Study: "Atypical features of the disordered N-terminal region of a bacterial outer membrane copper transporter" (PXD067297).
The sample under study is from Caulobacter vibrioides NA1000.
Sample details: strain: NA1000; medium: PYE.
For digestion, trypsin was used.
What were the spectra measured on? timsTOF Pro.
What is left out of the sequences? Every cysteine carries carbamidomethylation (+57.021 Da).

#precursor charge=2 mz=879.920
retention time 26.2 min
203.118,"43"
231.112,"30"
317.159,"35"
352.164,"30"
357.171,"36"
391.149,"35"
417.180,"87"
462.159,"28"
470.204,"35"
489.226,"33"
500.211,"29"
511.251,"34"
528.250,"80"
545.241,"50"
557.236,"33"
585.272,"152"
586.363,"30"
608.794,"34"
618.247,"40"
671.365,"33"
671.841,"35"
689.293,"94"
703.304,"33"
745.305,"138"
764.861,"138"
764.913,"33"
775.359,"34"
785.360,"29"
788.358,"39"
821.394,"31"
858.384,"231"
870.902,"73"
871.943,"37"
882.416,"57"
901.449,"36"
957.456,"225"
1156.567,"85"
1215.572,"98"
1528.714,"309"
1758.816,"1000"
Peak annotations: 528.25 y4 | 585.27 y5 +G | 745.31 y6 +C | 858.38 y7 +I | 957.46 y8 +V | 671.84 y13^2 | 1528.71 y15 +AD | 764.86 y15^2 | 231.11 b2 +MV | 417.18 b4 +AD | 545.24 b6 +AG | 689.29 b8 +GS | 901.45 b10 +LV | 470.20 b5-18 | 203.12 a2 | 870.90 parent-18^2 | 1758.82 parent
Sequences that fit:
1. MVADAGGSLVICGHSER (secure)
PTMs: only the fixed ones | Chemical formula: C71H119N23O25S2 | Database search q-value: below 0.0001 | From protein: Triosephosphate isomerase (tpiA, Q9A733) | Protein's organism: Caulobacter vibrioides | Observed mass: 1757.825 Da | Cleavage: one end was not made by the enzyme | Stretches of unproven order: M1-V2, A3-D4, A5-G6, G7-S8, H14-R17